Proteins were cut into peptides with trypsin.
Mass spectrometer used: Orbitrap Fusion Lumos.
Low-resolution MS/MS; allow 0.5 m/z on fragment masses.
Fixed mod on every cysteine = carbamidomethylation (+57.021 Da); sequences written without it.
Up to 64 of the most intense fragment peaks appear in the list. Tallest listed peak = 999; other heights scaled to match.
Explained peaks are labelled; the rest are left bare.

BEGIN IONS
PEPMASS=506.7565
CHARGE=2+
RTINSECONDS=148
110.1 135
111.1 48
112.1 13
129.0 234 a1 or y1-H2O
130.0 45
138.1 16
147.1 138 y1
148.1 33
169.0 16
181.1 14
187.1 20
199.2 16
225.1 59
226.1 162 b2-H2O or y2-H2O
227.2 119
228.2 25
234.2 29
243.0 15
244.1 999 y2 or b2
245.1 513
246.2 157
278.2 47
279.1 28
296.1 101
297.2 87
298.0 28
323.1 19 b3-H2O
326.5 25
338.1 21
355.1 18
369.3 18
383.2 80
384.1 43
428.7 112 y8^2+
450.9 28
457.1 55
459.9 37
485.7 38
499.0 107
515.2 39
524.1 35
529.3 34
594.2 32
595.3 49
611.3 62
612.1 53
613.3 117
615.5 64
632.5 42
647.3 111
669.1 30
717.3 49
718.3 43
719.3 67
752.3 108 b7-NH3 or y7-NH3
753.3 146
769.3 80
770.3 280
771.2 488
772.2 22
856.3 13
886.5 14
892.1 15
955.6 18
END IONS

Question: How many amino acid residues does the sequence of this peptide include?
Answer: A total of 9 residues.

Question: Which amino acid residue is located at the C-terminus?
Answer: Lysine (K)

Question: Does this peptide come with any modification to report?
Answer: No reportable modification.

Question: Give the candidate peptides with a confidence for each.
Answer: RSPSPEDPK (prob. 85%); alternatively TGHSGTLDPK (prob. 10%)